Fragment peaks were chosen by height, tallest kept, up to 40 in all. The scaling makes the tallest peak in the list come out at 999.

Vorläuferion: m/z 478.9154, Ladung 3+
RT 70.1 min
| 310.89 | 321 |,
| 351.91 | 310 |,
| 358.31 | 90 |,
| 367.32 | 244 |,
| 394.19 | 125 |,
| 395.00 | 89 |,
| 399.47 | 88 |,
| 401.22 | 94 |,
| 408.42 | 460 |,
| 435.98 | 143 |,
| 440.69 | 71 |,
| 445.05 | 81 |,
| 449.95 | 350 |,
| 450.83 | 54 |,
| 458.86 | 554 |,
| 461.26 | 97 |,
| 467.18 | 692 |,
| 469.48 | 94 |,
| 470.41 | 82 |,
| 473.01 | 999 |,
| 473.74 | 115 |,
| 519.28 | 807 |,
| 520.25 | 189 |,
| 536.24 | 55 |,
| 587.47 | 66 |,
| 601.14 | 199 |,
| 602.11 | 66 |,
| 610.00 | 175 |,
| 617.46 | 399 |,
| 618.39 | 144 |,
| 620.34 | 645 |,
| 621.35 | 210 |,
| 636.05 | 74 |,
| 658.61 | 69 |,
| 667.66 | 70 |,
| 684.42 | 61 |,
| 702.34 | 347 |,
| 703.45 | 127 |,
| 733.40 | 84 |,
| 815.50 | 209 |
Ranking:
* TDKELDLTGDLSK, probability 99%
Theoretical neutral mass: 1433.7250 Da
Precursor mass error: -0.4 ppm
Share of listed intensity explained: 70%
Bonds covered: 6 of 12
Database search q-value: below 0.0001
Measured neutral mass: 1433.724 Da
Stretches of unproven order: K3-L5, G9-K13
Peak labels:
- y6++, 310.89
- b6++, 351.91
- y7-H2O++, 358.31
- y7++, 367.32
- b7++, 408.42
- b8-H2O++, 449.95
- b8++, 458.86
- precursor-H2O+++, 473.01
- y5, 519.28
- y5 isotope, 520.25
- b5, 587.47
- y11++, 610.00
- y6, 620.34
- y6 isotope, 621.35
- b12-H2O++, 636.05
- y12++, 667.66
- b6-H2O, 684.42
- b6, 702.34
- b6 isotope, 703.45
- y7, 733.40
- b7, 815.50

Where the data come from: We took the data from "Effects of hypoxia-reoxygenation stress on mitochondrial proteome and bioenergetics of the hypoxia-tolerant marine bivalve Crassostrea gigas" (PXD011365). organism=Magallana gigas. The sample: material: gill mitochondria; extract: phosphoprotein-enriched mitochondrial proteins. Enzymatic digestion was performed using trypsin. Fragmentation | CID. Fragment tolerance: 0.5 m/z.